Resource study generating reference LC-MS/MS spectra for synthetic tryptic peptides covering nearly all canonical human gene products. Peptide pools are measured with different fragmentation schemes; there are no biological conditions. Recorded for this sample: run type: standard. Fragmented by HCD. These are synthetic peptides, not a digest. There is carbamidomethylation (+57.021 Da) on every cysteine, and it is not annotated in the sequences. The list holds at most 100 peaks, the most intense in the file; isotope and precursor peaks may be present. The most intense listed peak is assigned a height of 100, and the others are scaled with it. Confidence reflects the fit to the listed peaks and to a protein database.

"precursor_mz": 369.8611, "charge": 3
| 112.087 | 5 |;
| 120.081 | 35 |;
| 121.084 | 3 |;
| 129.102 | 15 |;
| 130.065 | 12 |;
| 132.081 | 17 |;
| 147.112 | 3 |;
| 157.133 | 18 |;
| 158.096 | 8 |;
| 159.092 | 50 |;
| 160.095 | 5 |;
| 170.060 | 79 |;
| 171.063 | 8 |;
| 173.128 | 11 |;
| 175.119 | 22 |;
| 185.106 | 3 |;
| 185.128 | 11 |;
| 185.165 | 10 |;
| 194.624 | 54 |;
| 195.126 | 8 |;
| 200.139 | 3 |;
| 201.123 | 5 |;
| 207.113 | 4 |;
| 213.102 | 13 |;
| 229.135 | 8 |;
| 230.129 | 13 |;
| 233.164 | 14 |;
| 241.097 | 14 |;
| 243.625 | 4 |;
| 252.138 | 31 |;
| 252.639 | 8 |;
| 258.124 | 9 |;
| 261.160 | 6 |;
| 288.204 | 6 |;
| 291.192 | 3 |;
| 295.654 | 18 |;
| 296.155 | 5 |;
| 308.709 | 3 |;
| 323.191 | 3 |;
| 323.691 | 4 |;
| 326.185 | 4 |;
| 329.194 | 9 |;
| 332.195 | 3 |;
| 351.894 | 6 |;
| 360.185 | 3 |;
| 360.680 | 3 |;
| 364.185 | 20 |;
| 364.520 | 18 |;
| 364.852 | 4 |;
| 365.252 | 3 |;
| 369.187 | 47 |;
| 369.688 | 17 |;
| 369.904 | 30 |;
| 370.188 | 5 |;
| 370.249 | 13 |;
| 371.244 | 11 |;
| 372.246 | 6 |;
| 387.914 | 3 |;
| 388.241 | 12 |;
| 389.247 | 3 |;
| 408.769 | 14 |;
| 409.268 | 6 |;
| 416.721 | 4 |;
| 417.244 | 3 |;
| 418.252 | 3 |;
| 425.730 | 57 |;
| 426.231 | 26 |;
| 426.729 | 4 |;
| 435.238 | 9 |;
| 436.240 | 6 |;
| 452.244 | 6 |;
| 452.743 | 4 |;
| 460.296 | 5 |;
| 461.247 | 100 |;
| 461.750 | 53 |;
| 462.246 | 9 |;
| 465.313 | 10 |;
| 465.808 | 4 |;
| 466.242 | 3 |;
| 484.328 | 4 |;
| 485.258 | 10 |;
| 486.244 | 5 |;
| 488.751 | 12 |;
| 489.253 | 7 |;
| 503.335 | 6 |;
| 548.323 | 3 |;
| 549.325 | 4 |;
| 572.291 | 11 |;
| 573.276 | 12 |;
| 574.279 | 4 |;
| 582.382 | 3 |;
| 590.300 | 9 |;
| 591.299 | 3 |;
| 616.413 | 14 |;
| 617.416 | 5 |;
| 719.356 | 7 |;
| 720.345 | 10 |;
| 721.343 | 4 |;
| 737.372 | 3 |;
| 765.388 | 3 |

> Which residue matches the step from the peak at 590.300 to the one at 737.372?
Gap of 147.072 observed, consistent with residue mass 147.068 for phenylalanine (F).

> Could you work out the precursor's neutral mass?
1106.561 Da, i.e. (m/z − 1.00728) × 3.

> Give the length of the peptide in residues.
Residues: 9.

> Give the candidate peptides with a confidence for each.
WALFSDGRR
Confidence: confident

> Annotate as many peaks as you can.
461.247 → y8(2+)
425.730 → y7(2+)
194.624 → y3(2+)
461.750 → y8(2+) iso1
159.092 → immonium W
120.081 → immonium F
252.138 → y4(2+)
426.231 → y7(2+) iso1
175.119 → y1
364.185 → precursor-17(3+)
157.133 → AL-28 internal
295.654 → y5(2+)
364.520 → precursor-17(3+) iso1
233.164 → LF-28 internal
230.129 → a2
388.241 → y3
573.276 → y5-17
572.291 → y5-18
185.128 → AL internal
485.258 → y4-18
258.124 → b2
590.300 → y5
195.126 → y3(2+) iso1
252.639 → y4(2+) iso1
719.356 → y6-18
261.160 → LF internal
452.244 → y8-18(2+)
486.244 → y4-17
112.087 → immonium R-17
296.155 → y5(2+) iso1
160.095 → immonium W iso1
416.721 → y7-18(2+)
426.729 → y7(2+) iso2
364.852 → precursor-17(3+) iso2
243.625 → y4-17(2+)
574.279 → y5-17 iso1
452.743 → y8-18(2+) iso1
591.299 → y5 iso1
360.185 → y6-18(2+)
389.247 → y3 iso1
737.372 → y6
332.195 → ALF internal
121.084 → immonium F iso1

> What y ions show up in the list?
y1, y3, y4, y5, y6, y7 and y8.

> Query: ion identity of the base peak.
m/z 461.247 is labelled y8(2+), which refers to the last 8 residues (ALFSDGRR), charge 2+.